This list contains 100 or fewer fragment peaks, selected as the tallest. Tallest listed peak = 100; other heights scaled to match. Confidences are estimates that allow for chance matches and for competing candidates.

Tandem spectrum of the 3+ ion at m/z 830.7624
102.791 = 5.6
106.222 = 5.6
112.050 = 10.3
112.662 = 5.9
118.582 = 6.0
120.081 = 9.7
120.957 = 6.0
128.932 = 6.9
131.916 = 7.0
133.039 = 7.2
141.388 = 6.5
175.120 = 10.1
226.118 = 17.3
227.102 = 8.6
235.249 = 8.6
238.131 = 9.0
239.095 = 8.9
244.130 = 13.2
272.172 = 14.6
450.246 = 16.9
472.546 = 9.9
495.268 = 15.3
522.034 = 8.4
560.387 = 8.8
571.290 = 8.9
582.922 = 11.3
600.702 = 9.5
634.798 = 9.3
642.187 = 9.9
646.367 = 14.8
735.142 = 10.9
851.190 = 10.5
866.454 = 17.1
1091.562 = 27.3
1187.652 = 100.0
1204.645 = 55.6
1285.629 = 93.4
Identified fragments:
| m/z | ion |
|---|---|
| 1187.652 | y12-H3PO4 |
| 1285.629 | y12 |
| 1204.645 | b12 |
| 1091.562 | b11 |
| 226.118 | PQ internal |
| 866.454 | b9 |
| 450.246 | b5 |
| 495.268 | y5-H3PO4 |
| 646.367 | b7 |
| 272.172 | y2 |
| 175.120 | y1 |
Ranked matches:
1) HGGVVPVYGPQLPPAVSQLPGS[+79.9663]PR picked at isotope +1, 0.85
2) HGGVVPVYGPQLPPAVS[+79.9663]QLPGSPR picked at isotope +1, 0.05
Formula: C110H174N31O33P
Matched intensity: 63%
Backbone bonds with an ion: 7 of 23
Source protein: Aspartate carbamoyltransferase (A0A913WYG0)
Residues: 1709-1732
Protein's organism: Exaiptasia diaphana
Observed mass: 2489.265 Da (M+1 peak)

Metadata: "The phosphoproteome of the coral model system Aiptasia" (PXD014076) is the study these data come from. Species of origin: Exaiptasia diaphana. The peptides result from digestion with trypsin. Processing: isotope clusters collapsed and converted to charge 1; other peaks left as measured.